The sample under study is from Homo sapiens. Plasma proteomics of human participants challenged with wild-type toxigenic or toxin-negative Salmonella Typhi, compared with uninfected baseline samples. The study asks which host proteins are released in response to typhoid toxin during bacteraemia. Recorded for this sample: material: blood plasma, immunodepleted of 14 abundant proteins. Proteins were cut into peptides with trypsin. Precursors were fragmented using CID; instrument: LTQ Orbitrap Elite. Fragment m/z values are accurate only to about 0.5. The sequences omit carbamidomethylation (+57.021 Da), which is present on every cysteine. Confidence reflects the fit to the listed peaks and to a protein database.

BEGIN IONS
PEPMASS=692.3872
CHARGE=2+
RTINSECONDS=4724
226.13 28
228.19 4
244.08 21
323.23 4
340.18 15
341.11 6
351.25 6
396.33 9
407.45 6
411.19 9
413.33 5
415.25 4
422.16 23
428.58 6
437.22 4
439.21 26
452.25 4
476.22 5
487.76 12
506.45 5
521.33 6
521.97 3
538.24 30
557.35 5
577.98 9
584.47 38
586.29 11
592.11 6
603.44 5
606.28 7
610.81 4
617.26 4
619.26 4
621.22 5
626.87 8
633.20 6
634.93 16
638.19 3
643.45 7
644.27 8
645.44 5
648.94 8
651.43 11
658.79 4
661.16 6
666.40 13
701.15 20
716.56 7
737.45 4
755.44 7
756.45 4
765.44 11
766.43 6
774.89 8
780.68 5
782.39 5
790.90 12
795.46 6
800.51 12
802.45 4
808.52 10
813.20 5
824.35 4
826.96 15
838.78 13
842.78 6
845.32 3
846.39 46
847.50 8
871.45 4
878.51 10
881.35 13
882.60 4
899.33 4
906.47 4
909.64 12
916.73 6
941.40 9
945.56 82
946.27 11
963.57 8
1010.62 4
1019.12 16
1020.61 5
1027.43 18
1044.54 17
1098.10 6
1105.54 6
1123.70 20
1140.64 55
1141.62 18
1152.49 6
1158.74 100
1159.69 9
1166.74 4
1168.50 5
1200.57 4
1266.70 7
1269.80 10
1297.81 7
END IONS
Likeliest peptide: PQNVVFDVQIPK
Match probability: 0.99
PTMs: none; Monoisotopic mass: 1382.7558 Da; Precursor mass error: +2.9 ppm; Backbone bonds with an ion: 8 of 11; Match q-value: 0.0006; Source protein: Inter-alpha-trypsin inhibitor heavy chain H2 (ITIH2, P19823); Species: Homo sapiens; Peptide ends: one end was not made by the enzyme; Order taken from the database: P1-Q2, F6-D7, P11-K12
Fragment annotation:
244.08: y2
584.47: y5
846.39: y7
945.56: y8
1044.54: y9
1158.74: y10
226.13: b2
340.18: b3
439.21: b4
538.24: b5
800.51: b7
899.33: b8
1027.43: b9
1140.64: b10
323.23: b3-NH3
422.16: b4-NH3
521.33: b5-NH3
782.39: b7-H2O
881.35: b8-H2O
1010.62: b9-NH3
1123.70: b10-NH3
411.19: a4
847.50: y7 13C
1141.62: b10 13C
1159.69: y10 13C